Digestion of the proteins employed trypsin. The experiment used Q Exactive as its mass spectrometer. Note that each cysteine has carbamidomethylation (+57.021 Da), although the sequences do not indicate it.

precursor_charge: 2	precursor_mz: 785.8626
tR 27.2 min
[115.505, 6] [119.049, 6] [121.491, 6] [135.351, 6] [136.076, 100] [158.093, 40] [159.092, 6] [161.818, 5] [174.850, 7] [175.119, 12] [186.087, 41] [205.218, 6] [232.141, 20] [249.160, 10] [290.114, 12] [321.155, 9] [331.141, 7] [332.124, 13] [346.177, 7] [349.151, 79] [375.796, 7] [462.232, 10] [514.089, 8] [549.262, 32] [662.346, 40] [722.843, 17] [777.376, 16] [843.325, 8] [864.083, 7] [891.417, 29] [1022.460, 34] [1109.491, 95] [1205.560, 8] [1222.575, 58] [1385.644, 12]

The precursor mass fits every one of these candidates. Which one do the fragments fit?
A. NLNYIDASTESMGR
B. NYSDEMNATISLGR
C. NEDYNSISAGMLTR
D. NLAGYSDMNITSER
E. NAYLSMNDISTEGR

E - NAYLSMNDISTEGR. Matched b and y ions stand at 3 for A, 2 for B, 1 for C, 1 for D and 13 for E.

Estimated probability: 0.99
Labelled peaks: 136.076: Imm-Y, 1109.491: b10, 349.151: b3, 1222.575: y11, 186.087: b2, 158.093: a2, 662.346: y6, 1022.460: b9, 549.262: b5, 891.417: y8, 232.141: y2, 777.376: y7, 332.124: b3-NH3, 1385.644: y12, 175.119: y1, 462.232: b4, 321.155: a3, 1205.560: y11-NH3, 331.141: b3-H2O